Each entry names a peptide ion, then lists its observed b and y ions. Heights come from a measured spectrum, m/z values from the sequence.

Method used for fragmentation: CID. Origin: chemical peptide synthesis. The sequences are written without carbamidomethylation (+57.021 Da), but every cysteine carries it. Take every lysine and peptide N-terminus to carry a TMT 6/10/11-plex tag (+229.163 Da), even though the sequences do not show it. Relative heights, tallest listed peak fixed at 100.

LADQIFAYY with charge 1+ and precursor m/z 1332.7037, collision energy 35
	414.29 | 3 (b2+)
	529.32 | 40 (b3+)
	657.38 | 30 (b4+)
	770.46 | 43 (b5+)
	917.53 | 57 (b6+)
	988.57 | 99 (b7+)
	1151.63 | 100 (b8+)

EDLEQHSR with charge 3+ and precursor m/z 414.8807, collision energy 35
	131.58 | 1 (y2++)
	175.12 | 12 (y1+)
	200.11 | 4 (y3++)
	262.15 | 14 (y2+)
	264.14 | 4 (y4++)
	328.66 | 7 (y5++)
	359.21 | 8 (b1+)
	385.20 | 36 (y6++)
	399.21 | 100 (y3+)
	442.71 | 5 (y7++)
	474.24 | 35 (b2+)
	491.25 | 8 (b6++)
	527.27 | 20 (y4+)
	534.76 | 5 (b7++)
	587.32 | 20 (b3+)
	656.31 | 4 (y5+)
	716.37 | 14 (b4+)
	844.42 | 4 (b5+)

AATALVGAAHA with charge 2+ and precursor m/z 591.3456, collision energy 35
	227.11 | 21 (y2+)
	263.14 | 2 (y6++)
	298.15 | 5 (y3+)
	301.21 | 2 (b1+)
	369.19 | 3 (y4+)
	372.24 | 2 (b2+)
	426.21 | 11 (y5+)
	473.29 | 4 (b3+)
	525.28 | 8 (y6+)
	544.33 | 10 (b4+)
	546.82 | 65 (b10++)
	638.36 | 2 (y7+)
	657.41 | 26 (b5+)
	709.40 | 2 (y8+)
	756.48 | 27 (b6+)
	810.45 | 2 (y9+)
	813.50 | 13 (b7+)
	881.48 | 2 (y10+)
	884.54 | 33 (b8+)
	955.58 | 100 (b9+)

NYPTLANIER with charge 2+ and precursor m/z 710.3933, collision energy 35
	304.16 | 1 (y2+)
	344.21 | 44 (b1+)
	417.25 | 2 (y3+)
	507.28 | 50 (b2+)
	531.29 | 4 (y4+)
	602.33 | 7 (y5+)
	604.33 | 3 (b3+)
	715.41 | 2 (y6+)
	816.46 | 5 (y7+)
	818.46 | 19 (b5+)
	889.50 | 16 (b6+)
	913.51 | 100 (y8+)
	1003.54 | 21 (b7+)
	1076.57 | 29 (y9+)
	1116.63 | 10 (b8+)
	1245.67 | 25 (b9+)

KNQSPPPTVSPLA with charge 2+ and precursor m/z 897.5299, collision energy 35
	555.84 | 7 (b6++)
	587.34 | 14 (y6+)
	654.89 | 14 (b8++)
	701.47 | 14 (b2+)
	704.42 | 43 (b9++)
	747.94 | 50 (b10++)
	781.45 | 14 (y8+)
	829.53 | 29 (b3+)
	853.01 | 36 (b12++)
	878.50 | 79 (y9+)
	916.56 | 100 (b4+)
	1407.84 | 7 (b9+)
	1494.87 | 7 (b10+)

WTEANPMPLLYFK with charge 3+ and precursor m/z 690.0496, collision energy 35
	343.71 | 3 (y3++)
	376.28 | 82 (y1+)
	400.25 | 1 (y4++)
	416.25 | 14 (b1+)
	456.79 | 19 (y5++)
	505.32 | 100 (y6++)
	517.30 | 6 (b2+)
	523.34 | 88 (y2+)
	570.84 | 7 (y7++)
	619.36 | 31 (y8++)
	646.34 | 68 (b3+)
	676.39 | 16 (y9++)
	686.41 | 2 (y3+)
	711.90 | 2 (y10++)
	717.38 | 11 (b4+)
	776.43 | 2 (y11++)
	799.49 | 19 (y4+)
	826.95 | 1 (y12++)
	831.42 | 52 (b5+)
	912.58 | 8 (y5+)
	928.47 | 2 (b6+)
	1009.63 | 58 (y6+)
	1059.51 | 85 (b7+)
	1269.65 | 2 (b9+)

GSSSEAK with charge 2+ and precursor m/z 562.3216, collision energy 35
	287.19 | 16 (b1+)
	374.22 | 18 (b2+)
	375.71 | 5 (y5++)
	376.28 | 47 (y1+)
	447.31 | 100 (y2+)
	461.26 | 19 (b3+)
	548.29 | 22 (b4+)
	576.36 | 13 (y3+)
	663.39 | 24 (y4+)
	677.33 | 84 (b5+)
	748.37 | 26 (b6+)
	750.42 | 34 (y5+)
	837.45 | 23 (y6+)

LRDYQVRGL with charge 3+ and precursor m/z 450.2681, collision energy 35
	189.12 | 6 (y2+)
	250.18 | 18 (b2++)
	286.68 | 1 (y5++)
	307.69 | 100 (b3++)
	343.25 | 8 (b1+)
	345.22 | 15 (y3+)
	368.21 | 5 (y6++)
	389.23 | 9 (b4++)
	453.26 | 8 (b5++)
	502.79 | 25 (b6++)
	503.78 | 10 (y8++)
	572.35 | 64 (y5+)
	580.84 | 1 (b7++)
	614.38 | 2 (b3+)
	735.41 | 29 (y6+)
	777.45 | 2 (b4+)
	850.44 | 5 (y7+)
	905.50 | 1 (b5+)